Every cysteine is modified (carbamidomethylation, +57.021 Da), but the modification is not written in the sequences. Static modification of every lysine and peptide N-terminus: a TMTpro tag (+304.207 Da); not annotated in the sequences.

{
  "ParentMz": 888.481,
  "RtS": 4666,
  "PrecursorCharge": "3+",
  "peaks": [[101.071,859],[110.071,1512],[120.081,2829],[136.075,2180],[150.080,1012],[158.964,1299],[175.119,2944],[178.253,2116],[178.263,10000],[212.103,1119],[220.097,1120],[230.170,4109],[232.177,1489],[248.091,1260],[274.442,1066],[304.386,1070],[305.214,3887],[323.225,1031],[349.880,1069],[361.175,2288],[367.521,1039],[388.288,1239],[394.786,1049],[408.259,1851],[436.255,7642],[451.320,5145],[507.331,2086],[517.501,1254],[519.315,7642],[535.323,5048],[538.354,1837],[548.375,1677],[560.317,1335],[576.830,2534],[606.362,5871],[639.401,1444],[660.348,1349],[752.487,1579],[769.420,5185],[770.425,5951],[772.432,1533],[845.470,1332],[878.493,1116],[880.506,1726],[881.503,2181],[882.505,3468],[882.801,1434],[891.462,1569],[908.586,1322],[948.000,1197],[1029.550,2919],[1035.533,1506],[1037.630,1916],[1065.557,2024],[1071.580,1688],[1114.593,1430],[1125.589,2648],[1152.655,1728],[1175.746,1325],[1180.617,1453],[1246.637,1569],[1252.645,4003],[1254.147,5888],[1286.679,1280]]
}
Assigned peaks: 451.320 [y1] | 538.354 [y2] | 639.401 [y3] | 752.487 [y4] | 908.586 [y5] | 1037.630 [y6] | 519.315 [y6++] | 1152.655 [y7] | 576.830 [y7++] | 891.462 [y13++] | 948.000 [y14++] | 1029.550 [y15++] | 1114.593 [y17++] | 436.255 [b1] | 535.323 [b2] | 606.362 [b3] | 769.420 [b4] | 882.505 [b5] | 1125.589 [b7] | 408.259 [a1] | 507.331 [a2] | 882.801 [precursor-NH3+++] | 101.071 [imm. Q] | 136.075 [imm. Y] | 305.214 [tag ion]
Top hit: MVAYLQDSALDDERLTSK 0.99
Chemical formula: C103[13C]14H193N25[15N]4O38S | Calculated mass: 2662.4133 Da | Share of listed intensity explained: 48% | Bonds covered: 13 of 17 | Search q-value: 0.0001 | Protein: GRB10-interacting GYF protein 2 (Gigyf2, Q6Y7W8) | Residues: 499-516 | Neutral mass: 2662.421 Da | Order not shown by the fragments: Q6-D7, S8-D11

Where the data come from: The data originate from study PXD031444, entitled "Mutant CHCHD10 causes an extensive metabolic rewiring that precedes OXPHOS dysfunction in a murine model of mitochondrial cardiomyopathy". Source organism: Mus musculus. Sample details: material: heart. The protease used was trypsin. Acquisition details: instrument Orbitrap Fusion Lumos, fragmentation HCD.